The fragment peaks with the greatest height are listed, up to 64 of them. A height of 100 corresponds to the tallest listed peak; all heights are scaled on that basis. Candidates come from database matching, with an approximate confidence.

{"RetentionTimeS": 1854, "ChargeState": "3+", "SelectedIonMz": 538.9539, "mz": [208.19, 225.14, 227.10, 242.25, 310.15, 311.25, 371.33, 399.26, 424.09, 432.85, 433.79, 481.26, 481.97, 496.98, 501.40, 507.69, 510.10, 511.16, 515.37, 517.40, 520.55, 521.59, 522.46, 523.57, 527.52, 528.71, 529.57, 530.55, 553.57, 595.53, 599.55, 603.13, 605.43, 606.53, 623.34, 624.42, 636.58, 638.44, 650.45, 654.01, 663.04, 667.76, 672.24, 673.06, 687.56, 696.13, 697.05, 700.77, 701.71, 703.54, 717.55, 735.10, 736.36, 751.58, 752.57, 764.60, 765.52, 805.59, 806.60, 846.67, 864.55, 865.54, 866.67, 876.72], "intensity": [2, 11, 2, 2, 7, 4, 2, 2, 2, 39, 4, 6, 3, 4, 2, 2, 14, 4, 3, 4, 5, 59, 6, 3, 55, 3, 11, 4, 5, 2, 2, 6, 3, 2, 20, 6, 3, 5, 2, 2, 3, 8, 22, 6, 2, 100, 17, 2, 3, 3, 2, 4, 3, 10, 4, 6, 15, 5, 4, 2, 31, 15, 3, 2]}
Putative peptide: SHGEVLKPETINYK (prob. 99%)
Mods: none | Formula: C72H115N19O23 | Mass error: -0.9 ppm | Bond coverage: 8 of 13 | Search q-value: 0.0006 | Peptide ends: one end was not made by the enzyme | Order taken from the database: G3-V5, P8-E9, T10-N12
Peak labels:
225.14	b_2
310.15	y_2
432.85	y_7^2
496.98	y_8^2
510.10	b_5 or y_13^3
553.57	y_9^2
623.34	b_6
624.42	b_6 iso1
638.44	y_5
696.13	y_12^2
735.10	b_13^2
751.58	b_7
752.57	b_7 iso1
764.60	y_13^2
864.55	y_7
865.54	y_7 iso1

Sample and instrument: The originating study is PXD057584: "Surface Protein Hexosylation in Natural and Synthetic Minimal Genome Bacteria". Organisms in this study: Mycoplasmoides genitalium G37 and Mycoplasma mycoides subsp. capri str. GM12. Recorded for this sample: strain: JCVI-Syn3A; material: membrane-enriched cell fraction; genotype: synthetic minimal genome; medium: SP4 medium with 3 mg/mL maltose; time: stationary phase; extract: trypsin/Lys-C digest, C18 cleanup. Digestion was done with trypsin. Instrument | LTQ Orbitrap Velos Pro. Fragments were measured at unit resolution, so match them within 0.5 m/z.